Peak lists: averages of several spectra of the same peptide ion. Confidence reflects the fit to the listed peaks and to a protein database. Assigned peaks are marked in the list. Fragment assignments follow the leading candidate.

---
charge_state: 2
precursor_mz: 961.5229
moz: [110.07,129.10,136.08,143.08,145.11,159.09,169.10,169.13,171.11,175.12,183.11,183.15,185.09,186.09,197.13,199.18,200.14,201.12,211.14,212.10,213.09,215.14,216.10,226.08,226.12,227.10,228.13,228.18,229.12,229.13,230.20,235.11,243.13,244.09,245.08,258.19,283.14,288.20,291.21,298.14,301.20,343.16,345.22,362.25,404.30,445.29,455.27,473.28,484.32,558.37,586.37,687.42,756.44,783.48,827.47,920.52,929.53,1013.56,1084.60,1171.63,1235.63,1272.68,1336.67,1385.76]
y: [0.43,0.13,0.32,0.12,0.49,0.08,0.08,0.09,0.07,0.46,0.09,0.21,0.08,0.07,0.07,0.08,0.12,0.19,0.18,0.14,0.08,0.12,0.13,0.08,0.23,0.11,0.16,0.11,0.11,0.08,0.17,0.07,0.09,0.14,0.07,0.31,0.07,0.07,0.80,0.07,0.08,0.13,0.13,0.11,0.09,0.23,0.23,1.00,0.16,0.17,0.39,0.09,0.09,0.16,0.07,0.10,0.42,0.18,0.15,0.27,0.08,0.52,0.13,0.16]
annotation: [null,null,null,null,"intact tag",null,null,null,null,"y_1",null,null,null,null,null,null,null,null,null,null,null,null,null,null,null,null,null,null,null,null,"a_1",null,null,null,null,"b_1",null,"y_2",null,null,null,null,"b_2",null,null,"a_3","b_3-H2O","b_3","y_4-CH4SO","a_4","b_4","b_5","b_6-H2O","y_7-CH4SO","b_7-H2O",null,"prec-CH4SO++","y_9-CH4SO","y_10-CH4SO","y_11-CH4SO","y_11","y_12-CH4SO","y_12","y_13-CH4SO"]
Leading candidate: (+144.10)-LSQITSATEAVEM(+15.99)ILR
Confidence: 0.90
Modified residues: an iTRAQ 4-plex tag on the N-terminus and oxidation on M13
Calculated monoisotopic mass: 1921.0312 Da
Explained intensity: 52%

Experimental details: The sample originates from Plasmodium falciparum. For these spectra the fragmentation method was HCD.